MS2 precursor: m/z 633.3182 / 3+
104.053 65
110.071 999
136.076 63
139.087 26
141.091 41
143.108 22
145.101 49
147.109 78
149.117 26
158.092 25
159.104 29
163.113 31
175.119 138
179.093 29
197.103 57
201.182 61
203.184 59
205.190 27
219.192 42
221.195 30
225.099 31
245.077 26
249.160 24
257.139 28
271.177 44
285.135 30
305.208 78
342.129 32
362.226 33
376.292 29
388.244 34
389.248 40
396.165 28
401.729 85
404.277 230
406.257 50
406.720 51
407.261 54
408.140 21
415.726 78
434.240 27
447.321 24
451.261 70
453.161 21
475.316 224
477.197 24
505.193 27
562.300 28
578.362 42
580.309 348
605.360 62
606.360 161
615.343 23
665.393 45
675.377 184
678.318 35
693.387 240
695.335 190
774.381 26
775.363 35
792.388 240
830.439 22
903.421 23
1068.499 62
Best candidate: [+304.2054]-VAMSHFEPN[+0.9840]EYIR
Confidence in the match: 99%
Mods: an iTRAQ 8-plex tag on the N-terminus and deamidation on N9 | Calculated mass: 1896.9347 Da | Precursor error: -1.0 ppm | Intensity explained: 78% | Residues whose order the peaks leave open: F6-E7, Y11-I12
Annotated peaks: 104.053 is M immonium | 110.071 is H immonium | 136.076 is Y immonium | 158.092 is y1-NH3 | 175.119 is y1 | 197.103 is internal-SH-CO | 225.099 is internal-SH | 245.077 is internal-N[+0.9840]E | 257.139 is internal-HF-CO | 271.177 is y2-NH3 | 285.135 is internal-HF | 342.129 is internal-EPN[+0.9840] | 376.292 is a1 | 404.277 is b1 | 406.720 is b5-H2O²⁺ | 408.140 is internal-N[+0.9840]EY | 415.726 is b5²⁺ | 434.240 is y3-NH3 | 447.321 is a2 | 451.261 is y3 | 475.316 is b2 | 505.193 is internal-PN[+0.9840]EY | 562.300 is y4-H2O | 578.362 is a3 | 580.309 is y4 | 606.360 is b3 | 665.393 is a4 | 675.377 is b4-H2O | 678.318 is y5-NH3 | 693.387 is b4 | 695.335 is y5 | 774.381 is y6-H2O | 775.363 is y6-NH3 | 792.388 is y6 | 830.439 is b5 | 903.421 is y7-H2O | 1068.499 is y8

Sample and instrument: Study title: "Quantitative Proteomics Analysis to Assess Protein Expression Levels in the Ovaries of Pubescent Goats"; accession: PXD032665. The sample was prepared from Capra hircus. Experimental condition: strain: Anhui white goat; material: ovary; itraq mix: prepubertal and pubertal ovaries. Digestion enzyme: trypsin. The measurements were made on Q Exactive HF.